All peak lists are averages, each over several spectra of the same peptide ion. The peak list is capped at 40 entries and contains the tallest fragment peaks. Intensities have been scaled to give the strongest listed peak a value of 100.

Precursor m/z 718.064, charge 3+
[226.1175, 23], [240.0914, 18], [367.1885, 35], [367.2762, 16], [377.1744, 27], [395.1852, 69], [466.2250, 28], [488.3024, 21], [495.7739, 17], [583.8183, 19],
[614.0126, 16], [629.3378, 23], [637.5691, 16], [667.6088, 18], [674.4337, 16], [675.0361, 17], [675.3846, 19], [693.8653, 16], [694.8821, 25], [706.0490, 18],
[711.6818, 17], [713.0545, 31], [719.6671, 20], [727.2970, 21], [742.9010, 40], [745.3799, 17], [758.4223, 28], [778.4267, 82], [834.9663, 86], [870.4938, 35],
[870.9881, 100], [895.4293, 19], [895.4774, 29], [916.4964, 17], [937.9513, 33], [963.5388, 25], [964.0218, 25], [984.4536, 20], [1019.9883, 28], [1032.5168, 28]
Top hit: EPSVALAVQLLDGTPFRPGGK
ID confidence: very likely
Next best: none
Calculated monoisotopic mass: 2151.1688 Da
Backbone bonds with an ion: 9 of 20
Order not shown by the fragments: S3-V4, V8-Q9, L10-D12, G13-T14, P15-K21
Peak identities: 395.1852 b4-H2O, 466.2250 b5-H2O, 629.3378 y12++, 675.0361 y20+++, 742.9010 y14++, 758.4223 y7, 778.4267 y15++, 834.9663 y16++, 870.4938 y17++, 895.4774 b9, 916.4964 y9, 963.5388 y19++

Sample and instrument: organism=Zea mays. Fragmentation technique: CID.